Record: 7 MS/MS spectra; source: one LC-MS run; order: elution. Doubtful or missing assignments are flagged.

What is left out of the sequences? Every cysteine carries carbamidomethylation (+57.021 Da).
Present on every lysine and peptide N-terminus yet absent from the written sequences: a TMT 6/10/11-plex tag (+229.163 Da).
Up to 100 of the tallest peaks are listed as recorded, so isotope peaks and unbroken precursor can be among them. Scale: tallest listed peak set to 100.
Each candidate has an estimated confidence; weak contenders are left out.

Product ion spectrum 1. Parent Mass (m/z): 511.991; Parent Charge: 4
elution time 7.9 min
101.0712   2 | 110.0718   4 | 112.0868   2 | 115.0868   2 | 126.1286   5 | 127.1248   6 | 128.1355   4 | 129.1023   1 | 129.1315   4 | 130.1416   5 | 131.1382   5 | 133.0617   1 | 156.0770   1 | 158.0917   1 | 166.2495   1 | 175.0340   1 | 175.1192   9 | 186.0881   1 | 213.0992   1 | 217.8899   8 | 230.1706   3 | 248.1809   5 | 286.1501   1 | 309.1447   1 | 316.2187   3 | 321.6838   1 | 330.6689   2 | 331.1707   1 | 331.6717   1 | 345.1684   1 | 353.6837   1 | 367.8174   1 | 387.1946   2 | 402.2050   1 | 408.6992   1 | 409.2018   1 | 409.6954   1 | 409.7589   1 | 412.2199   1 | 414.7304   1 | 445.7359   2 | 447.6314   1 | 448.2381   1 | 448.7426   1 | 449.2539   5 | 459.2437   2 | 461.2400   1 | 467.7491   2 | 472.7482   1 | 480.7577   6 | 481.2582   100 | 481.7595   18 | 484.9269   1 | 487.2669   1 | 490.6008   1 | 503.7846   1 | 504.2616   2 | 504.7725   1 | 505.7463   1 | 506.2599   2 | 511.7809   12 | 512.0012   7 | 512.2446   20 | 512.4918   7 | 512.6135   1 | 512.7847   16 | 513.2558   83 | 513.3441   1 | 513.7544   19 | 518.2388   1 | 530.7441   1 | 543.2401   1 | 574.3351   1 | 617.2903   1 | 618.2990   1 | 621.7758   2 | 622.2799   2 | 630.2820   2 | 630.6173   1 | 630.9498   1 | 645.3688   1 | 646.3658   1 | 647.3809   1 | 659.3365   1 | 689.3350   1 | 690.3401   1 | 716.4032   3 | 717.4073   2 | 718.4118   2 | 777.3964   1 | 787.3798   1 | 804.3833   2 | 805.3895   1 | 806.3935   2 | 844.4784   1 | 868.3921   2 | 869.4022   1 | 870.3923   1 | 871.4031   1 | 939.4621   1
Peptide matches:
#1 EAGCRPCPDRPQGCR (confidence 0.70)
Peak assignments: 175.12 y1, 309.14 y5++, 387.19 y6++, 621.78 y10++, 487.27 b3, 402.21 b5++, 530.74 b7++, 158.09 y1-NH3, 870.39 y7-H2O, 101.07 imm. Q, 112.09 imm. R-NH3, 230.17 cleaved tag, 126.13 tag reporter, 127.12 tag reporter, 128.14 tag reporter, 129.13 tag reporter, 130.14 tag reporter, 131.14 tag reporter, 622.28 y10++ isotope, 871.40 y7-H2O isotope

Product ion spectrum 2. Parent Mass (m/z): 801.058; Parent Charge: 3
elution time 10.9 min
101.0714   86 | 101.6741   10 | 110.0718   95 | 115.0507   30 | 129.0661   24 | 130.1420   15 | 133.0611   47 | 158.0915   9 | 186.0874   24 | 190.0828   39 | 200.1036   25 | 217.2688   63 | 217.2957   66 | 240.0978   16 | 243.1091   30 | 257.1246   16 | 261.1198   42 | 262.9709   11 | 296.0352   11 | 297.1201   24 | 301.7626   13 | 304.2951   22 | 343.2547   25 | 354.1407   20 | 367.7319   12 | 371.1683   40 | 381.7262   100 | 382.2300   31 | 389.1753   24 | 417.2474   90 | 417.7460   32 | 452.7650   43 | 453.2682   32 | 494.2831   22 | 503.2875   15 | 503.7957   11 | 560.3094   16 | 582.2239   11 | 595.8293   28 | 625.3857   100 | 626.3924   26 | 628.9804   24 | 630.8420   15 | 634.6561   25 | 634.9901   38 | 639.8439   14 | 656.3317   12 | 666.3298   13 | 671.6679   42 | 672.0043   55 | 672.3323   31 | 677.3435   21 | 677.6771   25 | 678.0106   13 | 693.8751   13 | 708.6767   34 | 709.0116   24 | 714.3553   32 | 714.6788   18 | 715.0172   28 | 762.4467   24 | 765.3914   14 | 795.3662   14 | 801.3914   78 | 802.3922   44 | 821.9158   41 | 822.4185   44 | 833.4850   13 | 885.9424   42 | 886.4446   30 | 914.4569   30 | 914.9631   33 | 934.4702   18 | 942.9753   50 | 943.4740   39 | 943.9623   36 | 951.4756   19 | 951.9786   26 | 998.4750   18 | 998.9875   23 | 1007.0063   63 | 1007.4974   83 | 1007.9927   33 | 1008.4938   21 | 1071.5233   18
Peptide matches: none found

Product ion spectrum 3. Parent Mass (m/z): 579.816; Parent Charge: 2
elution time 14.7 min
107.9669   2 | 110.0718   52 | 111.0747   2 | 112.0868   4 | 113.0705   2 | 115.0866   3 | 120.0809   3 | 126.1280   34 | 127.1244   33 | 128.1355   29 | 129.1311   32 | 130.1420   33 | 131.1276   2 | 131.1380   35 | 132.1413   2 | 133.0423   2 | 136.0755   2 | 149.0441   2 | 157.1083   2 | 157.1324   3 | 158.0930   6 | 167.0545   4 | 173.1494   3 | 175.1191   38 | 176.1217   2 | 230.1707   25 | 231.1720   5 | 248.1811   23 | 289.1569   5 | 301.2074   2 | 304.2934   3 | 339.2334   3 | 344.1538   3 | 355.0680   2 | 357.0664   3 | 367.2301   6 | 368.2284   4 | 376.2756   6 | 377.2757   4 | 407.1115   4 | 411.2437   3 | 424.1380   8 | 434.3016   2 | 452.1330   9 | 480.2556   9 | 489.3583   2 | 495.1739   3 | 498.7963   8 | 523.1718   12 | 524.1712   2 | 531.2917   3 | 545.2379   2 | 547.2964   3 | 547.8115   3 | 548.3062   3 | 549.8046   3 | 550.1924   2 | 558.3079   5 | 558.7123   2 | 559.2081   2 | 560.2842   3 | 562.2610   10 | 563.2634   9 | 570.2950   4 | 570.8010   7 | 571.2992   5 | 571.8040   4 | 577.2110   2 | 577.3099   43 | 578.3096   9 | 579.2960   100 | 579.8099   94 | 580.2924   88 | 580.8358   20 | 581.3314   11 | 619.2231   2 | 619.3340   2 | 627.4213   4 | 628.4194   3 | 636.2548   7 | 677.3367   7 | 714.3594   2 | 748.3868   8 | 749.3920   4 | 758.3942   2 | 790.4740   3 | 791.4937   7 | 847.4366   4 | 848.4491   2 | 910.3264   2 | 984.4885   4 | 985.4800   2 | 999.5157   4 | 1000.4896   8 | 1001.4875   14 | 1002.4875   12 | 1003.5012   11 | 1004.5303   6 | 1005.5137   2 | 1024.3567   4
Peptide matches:
#1 GFGQEVHR (confidence 0.35)
Peak assignments: 175.12 y1, 411.24 y3, 619.33 b4, 748.39 b5, 847.44 b6, 984.49 b7, 157.11 y1-H2O, 158.09 y1-NH3, 570.80 p-H2O++, 579.81 p++, 110.07 imm. H, 112.09 imm. R-NH3, 120.08 imm. F, 230.17 cleaved tag, 126.13 tag reporter, 127.12 tag reporter, 128.14 tag reporter, 129.13 tag reporter, 130.14 tag reporter, 131.14 tag reporter, 111.07 imm. H isotope, 132.14 tag reporter isotope, 176.12 y1 isotope, 231.17 cleaved tag isotope, 571.30 p-H2O++ isotope, 571.80 p-H2O++ 2nd isotope, 749.39 b5 isotope

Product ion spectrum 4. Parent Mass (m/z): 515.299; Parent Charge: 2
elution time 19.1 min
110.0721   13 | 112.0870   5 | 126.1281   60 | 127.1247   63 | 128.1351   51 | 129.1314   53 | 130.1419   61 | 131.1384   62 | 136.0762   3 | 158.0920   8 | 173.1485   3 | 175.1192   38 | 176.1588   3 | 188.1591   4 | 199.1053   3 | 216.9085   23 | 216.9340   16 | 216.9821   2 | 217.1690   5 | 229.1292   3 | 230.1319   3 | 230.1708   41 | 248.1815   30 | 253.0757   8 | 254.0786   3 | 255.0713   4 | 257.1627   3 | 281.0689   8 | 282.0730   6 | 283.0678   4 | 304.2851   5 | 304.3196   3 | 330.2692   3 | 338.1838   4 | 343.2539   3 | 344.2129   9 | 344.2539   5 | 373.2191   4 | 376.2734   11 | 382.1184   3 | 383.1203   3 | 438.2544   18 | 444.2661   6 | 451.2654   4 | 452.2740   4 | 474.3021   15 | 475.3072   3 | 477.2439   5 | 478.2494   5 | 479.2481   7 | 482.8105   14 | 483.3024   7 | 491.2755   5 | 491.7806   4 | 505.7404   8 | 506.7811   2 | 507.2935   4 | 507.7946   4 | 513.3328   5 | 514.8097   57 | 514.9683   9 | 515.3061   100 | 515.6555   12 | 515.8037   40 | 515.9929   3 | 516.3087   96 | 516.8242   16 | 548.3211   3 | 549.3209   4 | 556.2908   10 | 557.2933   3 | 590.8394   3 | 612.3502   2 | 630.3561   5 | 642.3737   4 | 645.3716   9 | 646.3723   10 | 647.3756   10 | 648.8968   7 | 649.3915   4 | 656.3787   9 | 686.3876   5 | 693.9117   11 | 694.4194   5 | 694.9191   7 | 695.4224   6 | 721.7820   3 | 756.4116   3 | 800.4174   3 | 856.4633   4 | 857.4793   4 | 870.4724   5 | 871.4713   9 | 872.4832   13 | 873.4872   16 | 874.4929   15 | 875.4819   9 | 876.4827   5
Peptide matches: unidentified

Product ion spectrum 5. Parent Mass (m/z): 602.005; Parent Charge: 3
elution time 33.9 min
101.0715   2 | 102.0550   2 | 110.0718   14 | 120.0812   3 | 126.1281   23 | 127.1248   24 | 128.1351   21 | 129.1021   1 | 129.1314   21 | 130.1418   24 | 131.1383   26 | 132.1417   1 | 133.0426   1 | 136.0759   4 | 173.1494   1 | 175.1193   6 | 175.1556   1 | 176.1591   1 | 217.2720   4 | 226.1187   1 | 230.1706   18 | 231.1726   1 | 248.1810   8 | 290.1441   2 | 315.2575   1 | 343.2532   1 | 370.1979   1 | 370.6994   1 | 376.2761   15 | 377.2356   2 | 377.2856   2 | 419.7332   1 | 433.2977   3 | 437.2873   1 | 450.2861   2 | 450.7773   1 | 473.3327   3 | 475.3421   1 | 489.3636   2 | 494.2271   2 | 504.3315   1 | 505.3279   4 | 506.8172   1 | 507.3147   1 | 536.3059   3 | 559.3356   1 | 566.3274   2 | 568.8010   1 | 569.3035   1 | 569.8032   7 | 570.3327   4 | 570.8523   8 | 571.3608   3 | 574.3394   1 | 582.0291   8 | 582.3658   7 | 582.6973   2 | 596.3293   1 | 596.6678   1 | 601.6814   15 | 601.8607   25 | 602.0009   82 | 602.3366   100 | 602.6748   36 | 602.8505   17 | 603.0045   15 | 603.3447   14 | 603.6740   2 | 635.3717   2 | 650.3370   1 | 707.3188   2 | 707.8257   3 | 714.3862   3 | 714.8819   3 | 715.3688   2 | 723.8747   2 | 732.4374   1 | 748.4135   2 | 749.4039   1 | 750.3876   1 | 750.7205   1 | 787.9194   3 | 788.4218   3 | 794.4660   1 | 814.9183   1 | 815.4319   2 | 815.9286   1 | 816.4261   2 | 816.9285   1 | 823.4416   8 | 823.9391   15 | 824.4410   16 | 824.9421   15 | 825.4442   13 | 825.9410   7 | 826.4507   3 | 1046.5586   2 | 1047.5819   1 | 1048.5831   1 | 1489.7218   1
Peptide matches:
#1 FCEEFKEK (confidence 0.25)
Peak assignments: 376.28 y1, 505.33 y2, 714.39 y7++, 377.24 b1, 650.34 b6++, 596.33 p-NH3+++, 602.00 p+++, 102.06 imm. E, 120.08 imm. F, 133.04 imm. C(cam), 230.17 cleaved tag, 126.13 tag reporter, 127.12 tag reporter, 128.14 tag reporter, 129.13 tag reporter, 130.14 tag reporter, 131.14 tag reporter, 132.14 tag reporter isotope, 231.17 cleaved tag isotope, 596.67 p-NH3+++ isotope, 602.34 p+++ isotope, 602.67 p+++ 2nd isotope, 603.00 p+++ 3rd isotope, 714.88 y7++ isotope

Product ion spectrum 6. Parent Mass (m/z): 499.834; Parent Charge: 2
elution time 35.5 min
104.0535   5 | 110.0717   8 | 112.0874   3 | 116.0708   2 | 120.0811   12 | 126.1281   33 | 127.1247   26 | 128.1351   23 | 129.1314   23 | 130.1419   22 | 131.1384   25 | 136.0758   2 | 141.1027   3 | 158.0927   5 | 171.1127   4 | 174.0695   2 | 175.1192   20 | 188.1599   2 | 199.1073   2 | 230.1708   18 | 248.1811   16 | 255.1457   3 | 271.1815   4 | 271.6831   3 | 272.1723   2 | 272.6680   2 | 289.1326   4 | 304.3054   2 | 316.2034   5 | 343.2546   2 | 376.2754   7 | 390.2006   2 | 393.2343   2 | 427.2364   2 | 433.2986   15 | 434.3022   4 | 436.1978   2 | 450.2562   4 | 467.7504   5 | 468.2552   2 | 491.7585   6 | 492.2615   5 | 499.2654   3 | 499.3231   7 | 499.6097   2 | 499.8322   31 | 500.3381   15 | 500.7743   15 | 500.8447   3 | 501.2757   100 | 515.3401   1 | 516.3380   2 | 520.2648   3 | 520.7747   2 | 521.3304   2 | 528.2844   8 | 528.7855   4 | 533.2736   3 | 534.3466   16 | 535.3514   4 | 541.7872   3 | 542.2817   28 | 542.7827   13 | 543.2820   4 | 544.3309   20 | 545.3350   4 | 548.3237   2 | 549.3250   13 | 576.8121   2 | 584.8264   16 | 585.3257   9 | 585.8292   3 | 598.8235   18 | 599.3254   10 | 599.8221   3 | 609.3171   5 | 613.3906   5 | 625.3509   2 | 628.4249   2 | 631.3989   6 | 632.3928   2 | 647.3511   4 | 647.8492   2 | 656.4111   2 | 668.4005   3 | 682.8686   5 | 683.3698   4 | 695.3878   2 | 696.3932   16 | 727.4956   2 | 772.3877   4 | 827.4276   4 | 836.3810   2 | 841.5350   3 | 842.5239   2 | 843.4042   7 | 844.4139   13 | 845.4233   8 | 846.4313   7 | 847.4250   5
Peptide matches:
#1 IATIVPR (confidence 0.65)
Peak assignments: 175.12 y1, 272.17 y2, 656.41 y6, 343.25 b1, 515.34 b3, 628.42 b4, 727.50 b5, 158.09 y1-NH3, 255.15 y2-NH3, 499.83 p++, 112.09 imm. R-NH3, 230.17 cleaved tag, 126.13 tag reporter, 127.12 tag reporter, 128.14 tag reporter, 129.13 tag reporter, 130.14 tag reporter, 131.14 tag reporter, 500.34 p++ isotope, 500.84 p++ 2nd isotope

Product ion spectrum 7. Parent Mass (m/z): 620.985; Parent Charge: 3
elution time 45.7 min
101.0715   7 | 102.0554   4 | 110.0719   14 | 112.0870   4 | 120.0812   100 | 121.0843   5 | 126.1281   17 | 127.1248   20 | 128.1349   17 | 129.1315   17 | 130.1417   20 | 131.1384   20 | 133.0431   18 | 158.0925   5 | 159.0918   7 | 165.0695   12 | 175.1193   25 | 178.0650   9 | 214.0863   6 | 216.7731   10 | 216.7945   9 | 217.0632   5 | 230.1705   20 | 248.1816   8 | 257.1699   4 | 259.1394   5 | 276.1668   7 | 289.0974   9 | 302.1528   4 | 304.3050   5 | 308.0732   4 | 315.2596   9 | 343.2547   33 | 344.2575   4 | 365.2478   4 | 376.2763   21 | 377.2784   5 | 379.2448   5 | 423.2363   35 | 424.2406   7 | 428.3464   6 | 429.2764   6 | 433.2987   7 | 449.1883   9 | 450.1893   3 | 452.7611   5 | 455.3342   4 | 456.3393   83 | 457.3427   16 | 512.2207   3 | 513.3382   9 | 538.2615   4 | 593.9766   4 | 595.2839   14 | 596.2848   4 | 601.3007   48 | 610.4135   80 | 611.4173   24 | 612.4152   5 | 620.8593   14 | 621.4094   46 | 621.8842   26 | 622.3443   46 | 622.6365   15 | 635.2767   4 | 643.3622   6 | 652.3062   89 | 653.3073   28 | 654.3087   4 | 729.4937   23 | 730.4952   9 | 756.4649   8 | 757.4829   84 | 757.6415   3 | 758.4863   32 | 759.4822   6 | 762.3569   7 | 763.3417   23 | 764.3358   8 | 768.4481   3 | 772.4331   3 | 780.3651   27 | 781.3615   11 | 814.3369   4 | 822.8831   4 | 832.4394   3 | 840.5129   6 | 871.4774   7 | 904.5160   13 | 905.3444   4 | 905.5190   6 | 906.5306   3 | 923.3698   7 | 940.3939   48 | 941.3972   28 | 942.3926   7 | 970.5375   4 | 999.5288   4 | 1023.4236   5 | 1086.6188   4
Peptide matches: unidentified

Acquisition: Sample origin: Rattus norvegicus. Recorded for this sample: material: adenohypophysis; multiplexed conditions: negative control and GnRH (gonadorelin) treated. Cleavage enzyme: trypsin. How were the spectra acquired? On Q Exactive HF, using HCD.